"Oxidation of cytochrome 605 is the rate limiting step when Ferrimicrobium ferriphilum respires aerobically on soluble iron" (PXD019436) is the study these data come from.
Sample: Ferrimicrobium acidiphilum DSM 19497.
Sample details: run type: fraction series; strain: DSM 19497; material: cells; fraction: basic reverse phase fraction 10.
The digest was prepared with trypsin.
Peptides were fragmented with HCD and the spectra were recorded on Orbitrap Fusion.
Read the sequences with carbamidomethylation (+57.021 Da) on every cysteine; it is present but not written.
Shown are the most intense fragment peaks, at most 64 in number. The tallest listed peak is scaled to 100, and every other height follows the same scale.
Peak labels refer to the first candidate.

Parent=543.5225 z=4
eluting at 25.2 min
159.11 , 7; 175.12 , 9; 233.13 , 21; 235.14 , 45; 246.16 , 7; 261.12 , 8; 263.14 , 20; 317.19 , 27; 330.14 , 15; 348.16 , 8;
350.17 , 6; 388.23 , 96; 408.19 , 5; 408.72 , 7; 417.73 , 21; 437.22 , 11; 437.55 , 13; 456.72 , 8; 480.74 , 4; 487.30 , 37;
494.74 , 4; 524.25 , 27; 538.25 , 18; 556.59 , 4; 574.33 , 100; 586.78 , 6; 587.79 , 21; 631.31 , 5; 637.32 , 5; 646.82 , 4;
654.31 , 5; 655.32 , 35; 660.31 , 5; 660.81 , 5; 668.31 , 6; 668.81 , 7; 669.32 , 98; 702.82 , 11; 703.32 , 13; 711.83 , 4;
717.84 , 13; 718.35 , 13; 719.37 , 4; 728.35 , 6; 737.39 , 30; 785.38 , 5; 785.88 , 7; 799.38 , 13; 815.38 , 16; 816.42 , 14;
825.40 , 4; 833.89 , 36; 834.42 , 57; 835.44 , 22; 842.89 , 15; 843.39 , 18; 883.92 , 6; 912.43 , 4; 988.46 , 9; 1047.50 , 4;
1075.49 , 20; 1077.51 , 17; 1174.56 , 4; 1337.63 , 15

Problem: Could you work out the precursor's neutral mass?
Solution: Take the m/z, subtract 1.00728, multiply what remains by 4, and you get 2170.061 Da.

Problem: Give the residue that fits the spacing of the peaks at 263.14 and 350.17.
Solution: The difference is 87.03, which corresponds to serine (S), residue mass 87.03.

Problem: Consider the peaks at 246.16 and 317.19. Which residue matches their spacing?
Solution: For a gap of 71.03, the match is alanine (A), with residue mass 71.04.

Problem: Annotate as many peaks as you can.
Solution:
y6: 574.33
b11(2+): 669.32
y4: 388.23
a2: 235.14
y5: 487.30
b14-H2O(2+): 833.89
y7: 737.39
y3: 317.19
int(PY-CO): 233.13
y8(2+): 417.73
b10(2+): 587.79
b2: 263.14
b14(2+) isotope: 843.39
b9: 1077.51
int(PYS-H2O): 330.14
b14(2+): 842.89
b11: 1337.63
b13(2+): 799.38
b12(2+) isotope: 718.35
b12(2+): 717.84
y1: 175.12
int(PY): 261.12
int(PYS): 348.16
y8-H2O(2+): 408.72
y2: 246.16
int(PQLHHD): 728.35
b15-NH3(2+): 883.92
b3: 350.17
b11-H2O(2+) isotope: 660.81
b11-H2O(2+): 660.31
b10: 1174.56

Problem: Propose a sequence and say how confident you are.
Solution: YVSPQLHHDPYPYSVAAAR
Est. probability: 99%

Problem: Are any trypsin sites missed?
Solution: There are none.

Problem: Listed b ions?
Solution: b2, b3, b9, b10, b11, b12, b13 and b14.

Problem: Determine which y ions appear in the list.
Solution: y1, y2, y3, y4, y5, y6, y7 and y8.

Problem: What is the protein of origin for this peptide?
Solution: Bacterial extracellular solute-binding protein (FEAC_15970, A0A0D8FTR0), residues 420 to 438.